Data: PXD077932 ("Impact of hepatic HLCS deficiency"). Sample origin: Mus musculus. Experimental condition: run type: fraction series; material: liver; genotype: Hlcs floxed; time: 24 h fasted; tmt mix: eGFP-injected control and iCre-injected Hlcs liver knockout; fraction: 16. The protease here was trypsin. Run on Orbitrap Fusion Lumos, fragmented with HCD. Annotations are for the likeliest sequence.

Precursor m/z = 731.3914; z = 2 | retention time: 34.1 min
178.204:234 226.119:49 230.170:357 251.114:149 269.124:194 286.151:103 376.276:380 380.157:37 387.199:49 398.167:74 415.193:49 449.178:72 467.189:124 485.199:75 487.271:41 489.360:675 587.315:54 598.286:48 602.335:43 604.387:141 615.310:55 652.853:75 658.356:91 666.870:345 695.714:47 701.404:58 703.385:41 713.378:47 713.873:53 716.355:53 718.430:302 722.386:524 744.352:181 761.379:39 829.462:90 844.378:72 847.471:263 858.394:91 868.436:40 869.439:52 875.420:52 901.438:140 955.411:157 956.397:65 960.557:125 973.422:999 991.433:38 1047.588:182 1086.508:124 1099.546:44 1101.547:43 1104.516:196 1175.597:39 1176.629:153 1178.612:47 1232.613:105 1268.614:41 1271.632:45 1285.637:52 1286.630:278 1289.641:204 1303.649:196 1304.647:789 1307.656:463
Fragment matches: 376.28 (y1); 489.36 (y2); 604.39 (y3); 718.43 (y4); 847.47 (y5); 960.56 (y6); 1047.59 (y7); 1176.63 (y8); 666.87 (y9²⁺); 286.15 (b2); 415.19 (b3); 615.31 (b5); 744.35 (b6); 858.39 (b7); 973.42 (b8); 1086.51 (b9); 701.40 (y4-NH3); 829.46 (y5-H2O); 658.36 (y9-NH3²⁺); 269.12 (b2-NH3); 398.17 (b3-NH3); 485.20 (b4-NH3); 598.29 (b5-NH3); 955.41 (b8-H2O); 956.40 (b8-NH3); 387.20 (a3); 587.32 (a5); 716.36 (a6); 722.39 (parent-H2O²⁺); 230.17 (intact tag)
Rank 1: ERESLENDLK[+229.1629]
Probability correct: 0.99
Other contenders: none close
Molecular formula: C58[13C]4H105N16[15N]O23 | Mass error: +0.6 ppm | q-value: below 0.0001 | Species: Mus musculus | Precursor neutral mass: 1460.768 Da | Residues whose order the peaks leave open: none